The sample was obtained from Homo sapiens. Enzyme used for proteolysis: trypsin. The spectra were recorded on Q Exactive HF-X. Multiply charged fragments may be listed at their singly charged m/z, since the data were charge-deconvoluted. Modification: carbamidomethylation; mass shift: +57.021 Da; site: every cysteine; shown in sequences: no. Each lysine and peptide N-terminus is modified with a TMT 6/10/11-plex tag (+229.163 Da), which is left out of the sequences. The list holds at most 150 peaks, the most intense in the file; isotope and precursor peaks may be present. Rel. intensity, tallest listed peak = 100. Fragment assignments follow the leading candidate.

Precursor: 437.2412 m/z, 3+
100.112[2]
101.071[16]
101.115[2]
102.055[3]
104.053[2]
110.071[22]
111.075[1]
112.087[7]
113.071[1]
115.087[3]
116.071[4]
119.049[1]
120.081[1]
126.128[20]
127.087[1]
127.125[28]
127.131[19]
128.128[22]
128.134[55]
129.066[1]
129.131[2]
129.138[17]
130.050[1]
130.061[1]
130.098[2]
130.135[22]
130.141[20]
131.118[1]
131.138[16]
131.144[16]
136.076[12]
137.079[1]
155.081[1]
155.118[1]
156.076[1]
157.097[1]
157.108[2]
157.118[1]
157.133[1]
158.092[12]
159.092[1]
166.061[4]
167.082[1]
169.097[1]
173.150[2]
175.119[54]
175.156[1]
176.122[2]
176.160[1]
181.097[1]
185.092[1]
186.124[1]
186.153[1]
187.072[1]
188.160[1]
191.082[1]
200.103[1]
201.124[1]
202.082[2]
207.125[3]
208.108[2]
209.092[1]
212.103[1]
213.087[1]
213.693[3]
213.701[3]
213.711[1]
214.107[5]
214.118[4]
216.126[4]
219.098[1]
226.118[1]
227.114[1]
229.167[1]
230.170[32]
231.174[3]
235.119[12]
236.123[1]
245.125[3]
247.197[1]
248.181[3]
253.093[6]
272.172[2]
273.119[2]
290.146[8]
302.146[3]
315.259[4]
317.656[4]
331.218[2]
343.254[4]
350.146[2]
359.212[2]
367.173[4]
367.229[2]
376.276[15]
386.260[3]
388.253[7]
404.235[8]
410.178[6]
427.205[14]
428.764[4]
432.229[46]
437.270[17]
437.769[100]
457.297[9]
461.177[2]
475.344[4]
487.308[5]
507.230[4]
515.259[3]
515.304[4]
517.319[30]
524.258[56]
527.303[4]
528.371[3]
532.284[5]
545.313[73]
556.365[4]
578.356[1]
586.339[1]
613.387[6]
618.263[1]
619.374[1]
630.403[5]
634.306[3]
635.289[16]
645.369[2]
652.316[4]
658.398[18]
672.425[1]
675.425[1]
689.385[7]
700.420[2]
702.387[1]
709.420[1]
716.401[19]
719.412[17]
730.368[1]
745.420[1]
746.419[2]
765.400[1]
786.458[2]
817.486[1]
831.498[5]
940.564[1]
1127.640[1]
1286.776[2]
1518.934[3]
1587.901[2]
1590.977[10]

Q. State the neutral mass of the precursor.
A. The m/z less the proton mass (1.00728), all multiplied by 3, is 1308.702 Da.

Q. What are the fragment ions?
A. 101.071 is immonium Q; 110.071 is immonium H; 111.075 is immonium H M+1; 112.087 is immonium R-NH3; 126.128 is reporter; 127.125 is reporter; 127.131 is reporter; 128.128 is reporter; 128.134 is reporter; 129.131 is reporter; 129.138 is reporter; 130.135 is reporter; 130.141 is reporter; 131.138 is reporter; 131.144 is reporter; 157.108 is y1-H2O; 158.092 is y1-NH3; 175.119 is y1; 176.122 is y1 M+1; 201.124 is int(SL); 207.125 is int(PH-CO); 214.107 is y3 2+; 226.118 is int(QP); 230.170 is intact tag; 231.174 is intact tag M+1; 235.119 is int(PH); 236.123 is int(PH) M+1; 253.093 is int(HD); 273.119 is y2-NH3; 290.146 is y2; 317.656 is y5-H2O 2+; 350.146 is int(PHD); 404.235 is a2; 410.178 is y3-NH3; 427.205 is y3; 432.229 is b2; 507.230 is y4-NH3; 517.319 is a3; 524.258 is y4; 527.303 is b3-H2O; 545.313 is b3; 630.403 is a4; 634.306 is y5-H2O; 635.289 is y5-NH3; 652.316 is y5; 658.398 is b4; 765.400 is y6; 786.458 is b5

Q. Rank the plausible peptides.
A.
- DSLIQPHDR [99%]

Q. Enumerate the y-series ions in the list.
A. y1, y2, y3, y4, y5 and y6.

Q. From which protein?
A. Inner nuclear membrane protein Man1 (LEMD3, Q9Y2U8), residues 701 to 709.

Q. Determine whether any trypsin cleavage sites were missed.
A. Missed sites: 0.

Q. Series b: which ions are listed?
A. b2, b3, b4 and b5.